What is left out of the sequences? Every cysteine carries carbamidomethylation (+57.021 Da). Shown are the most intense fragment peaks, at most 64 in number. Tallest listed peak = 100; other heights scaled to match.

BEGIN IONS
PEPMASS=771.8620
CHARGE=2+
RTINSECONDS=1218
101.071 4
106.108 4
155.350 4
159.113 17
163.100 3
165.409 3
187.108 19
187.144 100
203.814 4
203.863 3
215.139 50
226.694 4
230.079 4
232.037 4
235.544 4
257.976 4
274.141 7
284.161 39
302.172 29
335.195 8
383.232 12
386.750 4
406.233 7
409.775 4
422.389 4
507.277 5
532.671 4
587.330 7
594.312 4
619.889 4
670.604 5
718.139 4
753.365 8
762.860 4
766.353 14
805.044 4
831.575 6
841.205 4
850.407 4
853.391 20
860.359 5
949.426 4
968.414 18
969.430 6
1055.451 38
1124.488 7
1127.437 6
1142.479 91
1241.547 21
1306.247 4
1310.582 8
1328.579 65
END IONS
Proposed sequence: TLSVSSDSGN[+0.9840]STASTK
Certainty: very high, 99%
Other possibilities: none in contention
Molecular formula: C60H103N17O30 | Error: +2.4 ppm | Bond coverage: 11 of 15 | From protein: Tensin-1 (TNS1, Q9HBL0) | Organism: Homo sapiens | Neutral mass: 1541.709 Da
Assignments:
159.113 → SV-CO internal
187.108 → SV internal
187.144 → a2
215.139 → b2
274.141 → SVS internal
284.161 → b3-H2O
302.172 → b3
335.195 → y3
383.232 → b4-H2O
406.233 → y4
507.277 → y5
594.312 → y6
762.860 → prec-H2O++
766.353 → y8
853.391 → y9
968.414 → y10
1055.451 → y11
1142.479 → y12
1241.547 → y13
1310.582 → y14-H2O
1328.579 → y14

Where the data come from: The sample comes from Homo sapiens. For these spectra the fragmentation method was HCD.